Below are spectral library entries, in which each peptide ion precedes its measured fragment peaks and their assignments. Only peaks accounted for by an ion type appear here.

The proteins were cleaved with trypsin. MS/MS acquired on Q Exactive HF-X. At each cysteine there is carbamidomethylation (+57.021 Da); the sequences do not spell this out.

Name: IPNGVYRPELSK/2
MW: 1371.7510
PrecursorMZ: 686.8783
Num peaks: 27
129.102 305 y1-H2O+
130.086 110 y1-NH3+
136.075 46 imm(Y)
147.112 187 y1+
157.096 44 internal GV
183.148 78 a2+
211.143 62 b2+
212.102 96 internal PN
234.144 105 y2+
269.123 52 internal PNG
347.227 46 y3+
368.192 36 internal PNGV
573.319 65 y5+
581.811 92 y10++
621.332 100 y11-H2O++
621.825 154 y11-NH3++
630.337 999 y11++
678.368 56 p-NH3++
729.421 34 y6+
892.483 169 y7+
991.554 37 y8+
1026.532 89 b9+
1048.573 172 y9+
1139.617 31 b10+
1145.591 32 y10-NH3+
1162.616 269 y10+
1259.669 90 y11+
Estimated probability: 0.90